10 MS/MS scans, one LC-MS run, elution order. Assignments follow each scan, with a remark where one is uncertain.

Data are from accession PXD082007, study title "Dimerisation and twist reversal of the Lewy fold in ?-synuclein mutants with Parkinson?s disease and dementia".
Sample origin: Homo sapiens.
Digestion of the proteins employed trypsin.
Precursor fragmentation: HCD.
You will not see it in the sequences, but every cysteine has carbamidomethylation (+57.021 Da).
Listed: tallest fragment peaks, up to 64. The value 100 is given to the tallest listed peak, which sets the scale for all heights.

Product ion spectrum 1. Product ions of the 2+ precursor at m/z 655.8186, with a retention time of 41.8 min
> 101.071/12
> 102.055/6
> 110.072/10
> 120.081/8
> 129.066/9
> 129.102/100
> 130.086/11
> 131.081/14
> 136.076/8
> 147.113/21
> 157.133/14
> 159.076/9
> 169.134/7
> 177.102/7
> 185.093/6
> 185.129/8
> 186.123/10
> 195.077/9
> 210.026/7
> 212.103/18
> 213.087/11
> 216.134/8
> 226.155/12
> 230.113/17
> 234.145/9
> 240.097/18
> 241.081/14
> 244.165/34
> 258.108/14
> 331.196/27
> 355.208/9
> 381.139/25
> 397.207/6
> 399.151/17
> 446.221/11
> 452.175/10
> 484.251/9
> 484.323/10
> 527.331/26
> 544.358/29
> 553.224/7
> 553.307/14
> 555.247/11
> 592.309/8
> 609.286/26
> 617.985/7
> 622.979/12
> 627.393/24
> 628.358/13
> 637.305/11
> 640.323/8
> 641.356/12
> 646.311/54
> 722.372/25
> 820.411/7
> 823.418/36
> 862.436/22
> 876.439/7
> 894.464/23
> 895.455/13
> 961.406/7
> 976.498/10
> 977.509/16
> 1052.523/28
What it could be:
1. QEGTATLYDSPK picked at isotope +1 (prob. 99%)
Peak labels:
- 101.071: a1
- 102.055: imm(E)
- 129.102: y1-18
- 130.086: y1-17
- 131.081: int. GT-28
- 136.076: imm(Y)
- 147.113: y1
- 159.076: int. GT
- 185.093: int. SP
- 226.155: y2-18
- 230.113: a2
- 240.097: b2-18
- 241.081: b2-17
- 244.165: y2
- 258.108: b2
- 331.196: y3
- 399.151: b4-17
- 446.221: y4
- 609.286: y5
- 646.311: p-18^2
- 722.372: y6
- 823.418: y7
- 876.439: y8-18
- 1052.523: y10

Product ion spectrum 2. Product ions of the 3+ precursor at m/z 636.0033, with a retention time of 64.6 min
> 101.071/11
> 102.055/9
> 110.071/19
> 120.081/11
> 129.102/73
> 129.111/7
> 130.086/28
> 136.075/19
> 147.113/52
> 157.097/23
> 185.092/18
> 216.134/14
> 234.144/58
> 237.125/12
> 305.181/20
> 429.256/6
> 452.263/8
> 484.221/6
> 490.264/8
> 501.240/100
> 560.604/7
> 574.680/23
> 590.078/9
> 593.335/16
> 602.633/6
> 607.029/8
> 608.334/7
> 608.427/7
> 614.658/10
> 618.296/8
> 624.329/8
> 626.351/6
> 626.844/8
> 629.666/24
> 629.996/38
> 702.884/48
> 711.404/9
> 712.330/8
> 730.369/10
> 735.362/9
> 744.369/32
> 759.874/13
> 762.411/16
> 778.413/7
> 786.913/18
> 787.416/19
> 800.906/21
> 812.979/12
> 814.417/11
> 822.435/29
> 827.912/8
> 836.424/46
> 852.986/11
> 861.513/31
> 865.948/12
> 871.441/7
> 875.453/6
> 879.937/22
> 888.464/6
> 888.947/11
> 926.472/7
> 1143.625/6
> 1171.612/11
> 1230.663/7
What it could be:
1. RTQDPNTIFRGNSLASK picked at isotope +1 (prob. 90%)
Peak labels:
- 101.071: imm(Q)
- 120.081: imm(F)
- 129.102: y1-18
- 129.111: a1
- 130.086: y1-17
- 147.113: y1
- 216.134: y2-18
- 234.144: y2
- 305.181: y3
- 484.221: b4-17
- 490.264: y9^2
- 501.240: b4
- 629.666: p-18^3
- 629.996: p-17^3
- 702.884: y13^2
- 712.330: b6
- 735.362: b13-18^2
- 744.369: b13^2
- 800.906: b14^2
- 827.912: b15-17^2
- 836.424: b15^2
- 865.948: y16-18^2
- 871.441: b16-17^2
- 879.937: b16^2
- 926.472: b8

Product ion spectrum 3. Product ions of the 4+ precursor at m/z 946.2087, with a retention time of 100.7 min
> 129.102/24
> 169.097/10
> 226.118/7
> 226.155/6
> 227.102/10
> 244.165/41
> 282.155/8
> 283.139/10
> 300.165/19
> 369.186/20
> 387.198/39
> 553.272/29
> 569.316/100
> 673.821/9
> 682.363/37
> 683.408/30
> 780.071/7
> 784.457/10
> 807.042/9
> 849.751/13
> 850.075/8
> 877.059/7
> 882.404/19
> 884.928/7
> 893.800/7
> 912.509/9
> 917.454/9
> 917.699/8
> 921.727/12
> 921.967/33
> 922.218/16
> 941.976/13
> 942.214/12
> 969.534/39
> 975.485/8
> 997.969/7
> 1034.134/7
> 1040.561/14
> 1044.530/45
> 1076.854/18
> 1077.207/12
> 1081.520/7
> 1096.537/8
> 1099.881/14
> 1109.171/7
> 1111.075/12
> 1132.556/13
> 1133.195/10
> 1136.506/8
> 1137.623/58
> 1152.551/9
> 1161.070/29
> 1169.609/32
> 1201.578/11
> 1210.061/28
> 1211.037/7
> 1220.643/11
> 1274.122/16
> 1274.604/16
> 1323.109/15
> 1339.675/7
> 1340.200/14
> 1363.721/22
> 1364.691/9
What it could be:
1. GNKSPS[+79.9663]PPDGSPAATPEIRVNHEPEPAGGATPGATLPK (prob. 40%)
2. GNKSPSPPDGS[+79.9663]PAATPEIRVNHEPEPAGGATPGATLPK (prob. 40%)
3. another sequence or form (prob. 20%)
Peak labels (first sequence):
- 129.102: y1-18
- 169.097: int. PA
- 226.118: int. PAG
- 226.155: y2-18
- 227.102: int. PE
- 244.165: y2
- 282.155: b3-18
- 283.139: b3-17
- 300.165: b3
- 369.186: b4-18
- 387.198: b4
- 553.272: b6-98
- 569.316: y13^2
- 673.821: b15-98^2
- 682.363: y15^2
- 683.408: y7
- 780.071: y23^3
- 784.457: y8
- 807.042: b23^3
- 882.404: b25^3
- 912.509: y10
- 921.967: y19^2
- 969.534: y11
- 1040.561: y12
- 1044.530: y32^3
- 1096.537: b22-98^2
- 1132.556: y34^3
- 1137.623: y13
- 1161.070: b23-98^2
- 1169.609: y23^2
- 1210.061: b23^2
- 1274.122: b25-98^2
- 1323.109: b25^2
- 1363.721: y15

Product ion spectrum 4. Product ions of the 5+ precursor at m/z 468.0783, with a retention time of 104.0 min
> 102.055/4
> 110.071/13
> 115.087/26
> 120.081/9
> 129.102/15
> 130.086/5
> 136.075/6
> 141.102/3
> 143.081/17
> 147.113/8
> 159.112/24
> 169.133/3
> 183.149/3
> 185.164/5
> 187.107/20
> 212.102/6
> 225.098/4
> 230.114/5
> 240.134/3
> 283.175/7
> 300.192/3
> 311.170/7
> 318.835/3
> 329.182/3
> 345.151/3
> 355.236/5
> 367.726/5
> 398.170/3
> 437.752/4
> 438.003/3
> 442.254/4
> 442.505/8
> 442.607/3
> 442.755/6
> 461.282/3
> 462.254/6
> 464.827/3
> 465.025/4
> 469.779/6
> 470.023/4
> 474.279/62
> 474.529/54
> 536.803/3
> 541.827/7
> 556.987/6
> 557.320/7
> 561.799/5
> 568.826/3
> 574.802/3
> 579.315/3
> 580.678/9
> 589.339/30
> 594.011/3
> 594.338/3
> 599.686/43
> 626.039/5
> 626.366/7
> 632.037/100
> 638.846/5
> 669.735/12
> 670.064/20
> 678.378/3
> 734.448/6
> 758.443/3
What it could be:
1. AASVIPGSTSRLLPARPSLSARK picked at isotope +1 (prob. 99%)
Peak labels:
- 115.087: a2
- 129.102: y1-18
- 130.086: y1-17
- 143.081: b2
- 147.113: y1
- 212.102: b3-18
- 230.114: b3
- 300.192: int. SVI
- 311.170: b4-18
- 329.182: b4
- 461.282: y4
- 541.827: y10^2
- 580.678: y16^3
- 599.686: y17^3
- 632.037: y18^3
- 669.735: y19^3
- 670.064: y19^3 M+1
- 758.443: y7

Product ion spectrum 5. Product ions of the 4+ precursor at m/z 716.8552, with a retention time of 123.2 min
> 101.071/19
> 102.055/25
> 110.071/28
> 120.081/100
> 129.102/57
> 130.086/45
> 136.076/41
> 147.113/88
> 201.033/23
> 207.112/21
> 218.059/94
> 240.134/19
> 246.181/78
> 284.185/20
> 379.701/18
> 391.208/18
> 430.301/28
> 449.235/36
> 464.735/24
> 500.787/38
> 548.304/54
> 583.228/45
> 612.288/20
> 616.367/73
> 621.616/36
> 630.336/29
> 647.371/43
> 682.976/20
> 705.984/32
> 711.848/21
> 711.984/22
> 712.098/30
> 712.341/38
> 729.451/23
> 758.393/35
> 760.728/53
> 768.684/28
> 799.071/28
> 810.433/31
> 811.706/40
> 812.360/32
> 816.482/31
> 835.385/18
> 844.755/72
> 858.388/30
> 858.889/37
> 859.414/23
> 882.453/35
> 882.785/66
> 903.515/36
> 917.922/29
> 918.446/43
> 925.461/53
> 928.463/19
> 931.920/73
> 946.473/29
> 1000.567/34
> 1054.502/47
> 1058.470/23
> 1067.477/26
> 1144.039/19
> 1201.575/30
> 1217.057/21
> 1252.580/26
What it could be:
1. GCIHDNRTGNDRVGYFPSSLGEAIVK picked at isotope +2 (prob. 99%)
Peak labels:
- 102.055: imm(E)
- 110.071: imm(H)
- 120.081: imm(F)
- 129.102: y1-18
- 130.086: y1-17
- 136.076: imm(Y)
- 147.113: y1
- 218.059: b2
- 246.181: y2
- 430.301: y4
- 500.787: y10^2
- 583.228: b5
- 616.367: y6
- 621.616: b16^3
- 682.976: b18^3
- 711.848: p-18^4
- 711.984: b19^3
- 712.098: p-17^4
- 729.451: y7
- 760.728: y21^3
- 768.684: b21^3
- 799.071: y22^3
- 811.706: b22^3
- 816.482: y8
- 835.385: b23^3
- 844.755: y23^3
- 858.388: b15^2
- 858.889: b15^2 M+1
- 882.453: y24^3
- 882.785: y24^3 M+1
- 903.515: y9
- 931.920: b16^2
- 946.473: y18-17^2
- 1000.567: y10
- 1058.470: b19-18^2
- 1067.477: b19^2
- 1217.057: b22^2
- 1252.580: b23^2

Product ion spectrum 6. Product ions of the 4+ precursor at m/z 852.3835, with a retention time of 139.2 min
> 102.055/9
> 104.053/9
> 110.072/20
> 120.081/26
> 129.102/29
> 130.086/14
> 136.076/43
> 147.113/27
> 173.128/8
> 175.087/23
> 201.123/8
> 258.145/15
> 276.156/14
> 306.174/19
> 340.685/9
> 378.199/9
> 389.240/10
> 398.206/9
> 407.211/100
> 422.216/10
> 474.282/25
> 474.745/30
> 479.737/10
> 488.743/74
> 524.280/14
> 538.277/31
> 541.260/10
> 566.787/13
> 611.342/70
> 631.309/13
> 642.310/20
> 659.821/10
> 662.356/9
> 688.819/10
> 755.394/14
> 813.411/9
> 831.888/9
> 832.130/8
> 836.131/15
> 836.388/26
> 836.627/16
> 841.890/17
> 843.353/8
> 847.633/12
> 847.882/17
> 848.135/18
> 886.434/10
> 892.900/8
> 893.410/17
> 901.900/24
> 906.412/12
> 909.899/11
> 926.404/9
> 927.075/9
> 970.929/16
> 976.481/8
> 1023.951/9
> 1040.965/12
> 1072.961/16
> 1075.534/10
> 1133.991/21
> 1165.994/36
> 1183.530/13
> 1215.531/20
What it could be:
1. MLGPEHGMSSMSRSQSVPM[+15.9949]LDDEMLTYGSSK picked at isotope +2 (prob. 35%)
2. MLGPEHGMSSM[+15.9949]SRSQSVPMLDDEMLTYGSSK picked at isotope +2 (prob. 20%)
3. MLGPEHGM[+15.9949]SSMSRSQSVPMLDDEMLTYGSSK picked at isotope +2 (prob. 15%)
4. MLGPEHGMSSMSRSQSVP[+15.9949]MLDDEMLTYGSSK picked at isotope +2 (prob. 5%)
5. another sequence or form (prob. 25%)
Peak labels (first sequence):
- 102.055: imm(E)
- 104.053: imm(M)
- 110.072: imm(H)
- 129.102: y1-18
- 130.086: y1-17
- 136.076: imm(Y)
- 147.113: y1
- 378.199: y4
- 541.260: y5
- 642.310: y6
- 755.394: y7
- 886.434: y8
- 892.900: b17-18^2
- 901.900: b17^2
- 1023.951: b19^2

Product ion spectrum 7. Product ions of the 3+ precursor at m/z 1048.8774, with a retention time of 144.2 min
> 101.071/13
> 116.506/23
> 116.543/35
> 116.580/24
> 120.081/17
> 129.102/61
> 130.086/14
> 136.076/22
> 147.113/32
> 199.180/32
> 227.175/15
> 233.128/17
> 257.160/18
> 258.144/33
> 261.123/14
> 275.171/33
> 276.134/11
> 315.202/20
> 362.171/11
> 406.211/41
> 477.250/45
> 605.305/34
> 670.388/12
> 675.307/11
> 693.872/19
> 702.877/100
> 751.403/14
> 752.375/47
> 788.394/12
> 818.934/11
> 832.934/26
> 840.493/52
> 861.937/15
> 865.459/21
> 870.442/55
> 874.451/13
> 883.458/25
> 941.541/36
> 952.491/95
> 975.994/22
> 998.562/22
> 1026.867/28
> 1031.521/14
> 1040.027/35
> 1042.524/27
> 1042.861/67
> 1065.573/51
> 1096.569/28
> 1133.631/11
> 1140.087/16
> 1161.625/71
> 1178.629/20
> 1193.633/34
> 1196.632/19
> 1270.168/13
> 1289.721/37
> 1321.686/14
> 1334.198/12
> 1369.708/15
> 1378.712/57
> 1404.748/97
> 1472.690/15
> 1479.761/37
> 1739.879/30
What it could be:
1. LLSAERAVTGYKDPYTGQQISLFQAMQK picked at isotope +1 (prob. 99%)
Peak labels:
- 101.071: imm(Q)
- 120.081: imm(F)
- 129.102: y1-18
- 130.086: y1-17
- 136.076: imm(Y)
- 147.113: y1
- 199.180: a2
- 227.175: b2
- 233.128: int. PY-28
- 257.160: y2-18
- 258.144: y2-17
- 261.123: int. PY
- 275.171: y2
- 276.134: int. FQ
- 362.171: int. PYT
- 406.211: y3
- 477.250: y4
- 605.305: y5
- 670.388: b6
- 675.307: int. PYTGQQ
- 693.872: b13-18^2
- 702.877: b13^2
- 751.403: b14^2
- 752.375: y6
- 832.934: b15^2
- 840.493: b8
- 865.459: y7
- 870.442: y15^2
- 874.451: b16-18^2
- 883.458: b16^2
- 941.541: b9
- 952.491: y8
- 975.994: b18^2
- 998.562: b10
- 1031.521: b19-17^2
- 1040.027: b19^2
- 1042.861: p-17^3
- 1065.573: y9
- 1096.569: b20^2
- 1133.631: a11
- 1140.087: b21^2
- 1161.625: b11
- 1193.633: y10
- 1196.632: b22^2
- 1270.168: b23^2
- 1289.721: b12
- 1321.686: y11
- 1334.198: b24^2
- 1369.708: b25^2
- 1378.712: y12
- 1404.748: b13
- 1479.761: y13
- 1739.879: y15

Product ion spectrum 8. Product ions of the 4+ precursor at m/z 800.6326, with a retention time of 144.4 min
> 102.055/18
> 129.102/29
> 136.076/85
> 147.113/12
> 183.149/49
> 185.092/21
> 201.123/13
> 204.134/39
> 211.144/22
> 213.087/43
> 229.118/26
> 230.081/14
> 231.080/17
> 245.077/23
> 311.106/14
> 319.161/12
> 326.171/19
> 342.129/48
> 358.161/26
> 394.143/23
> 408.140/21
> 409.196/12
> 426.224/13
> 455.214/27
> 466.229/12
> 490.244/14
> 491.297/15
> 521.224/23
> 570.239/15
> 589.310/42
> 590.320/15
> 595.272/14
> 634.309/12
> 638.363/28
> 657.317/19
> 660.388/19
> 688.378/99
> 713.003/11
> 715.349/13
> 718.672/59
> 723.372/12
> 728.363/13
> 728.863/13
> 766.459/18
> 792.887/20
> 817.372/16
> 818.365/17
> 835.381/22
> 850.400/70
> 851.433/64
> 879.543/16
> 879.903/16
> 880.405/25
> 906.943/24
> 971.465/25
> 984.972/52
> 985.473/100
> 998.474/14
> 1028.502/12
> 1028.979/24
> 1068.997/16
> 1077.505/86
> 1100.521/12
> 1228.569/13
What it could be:
1. LDEYLNSPLPDEIDENSMEDIKFSTRK picked at isotope +1 (prob. 99%)
Peak labels:
- 102.055: imm(E)
- 129.102: y1-18
- 136.076: imm(Y)
- 147.113: y1
- 201.123: a2
- 229.118: b2
- 326.171: int. LPD
- 342.129: int. PDE
- 358.161: b3
- 408.140: int. DEY
- 455.214: int. LPDE
- 491.297: y4
- 521.224: b4
- 570.239: int. PDEID
- 634.309: b5
- 638.363: y5
- 718.672: y18^3
- 728.363: y12^2
- 728.863: y12^2 M+1
- 766.459: y6
- 792.887: y13^2
- 817.372: b7-18
- 835.381: b7
- 850.400: y14^2
- 879.543: y7
- 906.943: y15^2
- 971.465: y16^2
- 1028.502: b9-17
- 1028.979: y17^2
- 1068.997: y18-17^2
- 1077.505: y18^2

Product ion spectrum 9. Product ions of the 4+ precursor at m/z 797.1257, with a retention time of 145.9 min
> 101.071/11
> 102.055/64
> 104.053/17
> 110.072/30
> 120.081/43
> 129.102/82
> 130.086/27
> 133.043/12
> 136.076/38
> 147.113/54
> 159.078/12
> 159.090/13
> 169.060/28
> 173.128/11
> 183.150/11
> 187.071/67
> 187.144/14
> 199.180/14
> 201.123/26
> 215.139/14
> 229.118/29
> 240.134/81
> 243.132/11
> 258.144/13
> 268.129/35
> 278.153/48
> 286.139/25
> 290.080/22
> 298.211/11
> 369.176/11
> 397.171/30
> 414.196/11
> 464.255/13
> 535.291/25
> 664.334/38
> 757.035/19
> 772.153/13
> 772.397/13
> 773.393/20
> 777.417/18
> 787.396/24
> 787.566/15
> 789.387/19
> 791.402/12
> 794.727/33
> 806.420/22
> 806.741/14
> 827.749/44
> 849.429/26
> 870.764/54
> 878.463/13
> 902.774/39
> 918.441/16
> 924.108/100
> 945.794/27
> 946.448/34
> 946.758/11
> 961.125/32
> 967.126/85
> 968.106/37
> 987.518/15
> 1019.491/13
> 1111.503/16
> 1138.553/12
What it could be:
1. EGVECEVINM[+15.9949]RTIRPMDMETIEASVMK picked at isotope +1 (prob. 35%)
2. EGVECEVINMRTIRPM[+15.9949]DMETIEASVMK picked at isotope +1 (prob. 30%)
3. EGVECEVINMRTIRPMDM[+15.9949]ETIEASVMK picked at isotope +1 (prob. 15%)
4. EGVECEVINMRTIRP[+15.9949]MDMETIEASVMK picked at isotope +1 (prob. 10%)
Peak labels (first sequence):
- 102.055: a1
- 104.053: imm(M)
- 129.102: y1-18
- 130.086: y1-17
- 133.043: imm(C(cam))
- 147.113: y1
- 159.078: a2
- 169.060: b2-18
- 187.071: b2
- 187.144: int. TI-28
- 201.123: int. VE-28
- 215.139: int. TI
- 229.118: int. VE
- 243.132: int. IE
- 258.144: a3
- 268.129: b3-18
- 278.153: y2
- 286.139: b3
- 290.080: int. EC
- 397.171: b4-18
- 464.255: y4
- 535.291: y5
- 664.334: y6
- 757.035: y19^3
- 777.417: y7
- 794.727: y20^3
- 827.749: y21^3
- 870.764: y22^3
- 878.463: y8
- 924.108: y23^3
- 967.126: y24^3
- 1138.553: y10

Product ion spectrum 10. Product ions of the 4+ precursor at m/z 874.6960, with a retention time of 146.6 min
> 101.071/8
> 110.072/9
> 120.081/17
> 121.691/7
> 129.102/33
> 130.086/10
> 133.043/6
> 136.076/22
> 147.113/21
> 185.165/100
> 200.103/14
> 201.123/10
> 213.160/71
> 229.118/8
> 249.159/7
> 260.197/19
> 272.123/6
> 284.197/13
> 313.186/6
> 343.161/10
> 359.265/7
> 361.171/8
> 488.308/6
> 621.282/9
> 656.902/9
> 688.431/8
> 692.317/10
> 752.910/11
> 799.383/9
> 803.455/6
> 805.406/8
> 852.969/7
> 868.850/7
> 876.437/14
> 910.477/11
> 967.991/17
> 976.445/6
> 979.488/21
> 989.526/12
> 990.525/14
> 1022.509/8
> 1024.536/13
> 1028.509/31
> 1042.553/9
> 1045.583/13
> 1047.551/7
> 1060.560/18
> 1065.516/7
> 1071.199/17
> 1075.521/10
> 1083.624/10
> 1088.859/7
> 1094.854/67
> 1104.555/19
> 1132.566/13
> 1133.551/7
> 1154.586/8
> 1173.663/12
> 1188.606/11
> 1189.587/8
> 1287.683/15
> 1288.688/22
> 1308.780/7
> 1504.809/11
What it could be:
1. VLAQFGERASEVCLDDTVTTEKELDTVEVLK picked at isotope +1 (prob. 99%)
Peak labels:
- 101.071: imm(Q)
- 120.081: imm(F)
- 129.102: y1-18
- 130.086: y1-17
- 133.043: imm(C(cam))
- 147.113: y1
- 185.165: a2
- 200.103: int. AQ
- 201.123: int. TV
- 213.160: b2
- 229.118: int. EV
- 260.197: y2
- 284.197: b3
- 313.186: int. LAQ
- 359.265: y3
- 488.308: y4
- 688.431: y6
- 752.910: y13^2
- 803.455: y7
- 852.969: y15^2
- 910.477: y16^2
- 967.991: y17^2
- 979.488: y26^3
- 1024.536: y18^2
- 1028.509: y27^3
- 1045.583: y9
- 1071.199: y28^3
- 1104.555: y19^2
- 1132.566: y30^3
- 1173.663: y10
- 1188.606: b11
- 1287.683: b12
- 1288.688: b12 M+1
- 1504.809: y13